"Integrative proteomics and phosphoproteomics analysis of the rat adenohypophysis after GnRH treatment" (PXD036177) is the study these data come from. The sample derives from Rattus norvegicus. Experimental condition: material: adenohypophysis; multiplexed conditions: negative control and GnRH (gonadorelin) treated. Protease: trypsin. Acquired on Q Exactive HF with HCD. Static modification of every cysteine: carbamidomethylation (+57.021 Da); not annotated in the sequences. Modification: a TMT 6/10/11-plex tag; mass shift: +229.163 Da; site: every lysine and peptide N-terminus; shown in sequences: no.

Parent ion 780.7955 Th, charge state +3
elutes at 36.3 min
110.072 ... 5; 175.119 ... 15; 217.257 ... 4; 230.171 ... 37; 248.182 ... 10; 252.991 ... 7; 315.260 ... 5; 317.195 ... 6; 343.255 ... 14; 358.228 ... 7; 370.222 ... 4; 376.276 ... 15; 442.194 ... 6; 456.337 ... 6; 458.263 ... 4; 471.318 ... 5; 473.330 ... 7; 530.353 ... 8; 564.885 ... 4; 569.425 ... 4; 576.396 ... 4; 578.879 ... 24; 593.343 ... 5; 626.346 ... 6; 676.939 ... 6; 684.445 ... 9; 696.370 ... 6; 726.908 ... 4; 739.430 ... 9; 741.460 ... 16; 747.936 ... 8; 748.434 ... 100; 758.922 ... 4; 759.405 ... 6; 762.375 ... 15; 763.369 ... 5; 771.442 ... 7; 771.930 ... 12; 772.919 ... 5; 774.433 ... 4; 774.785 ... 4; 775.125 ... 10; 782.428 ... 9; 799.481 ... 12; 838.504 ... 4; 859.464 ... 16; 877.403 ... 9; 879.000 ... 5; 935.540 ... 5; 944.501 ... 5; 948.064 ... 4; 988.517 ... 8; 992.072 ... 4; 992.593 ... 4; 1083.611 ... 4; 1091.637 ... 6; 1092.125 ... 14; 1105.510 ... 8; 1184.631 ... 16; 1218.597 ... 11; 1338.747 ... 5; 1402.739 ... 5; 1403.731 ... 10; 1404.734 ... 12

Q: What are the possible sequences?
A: QLLSQKPVEPSASAIASR
Confidence in the match: 0.99
Other contenders: -

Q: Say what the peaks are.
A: y1 = 175.119, y9 = 859.464, y10 = 988.517, y12 = 1184.631, y13++ = 771.442, y15++ = 879.000, y16++ = 935.540, y17++ = 992.072, b1 = 358.228, b2 = 471.318, b5 = 799.481, b6++ = 578.879, b8++ = 676.939, b9++ = 741.460, b14++ = 948.064, b17++ = 1083.611, p-H2O+++ = 774.785, p-NH3+++ = 775.125, tag ion = 230.171
Looks chimeric with: ILLDDTQSEAAR (2+), giving y3 = 317.195, b2 = 456.337, b3 = 569.425, y7 = 762.375, y8 = 877.403, y10 = 1105.510, y11 = 1218.597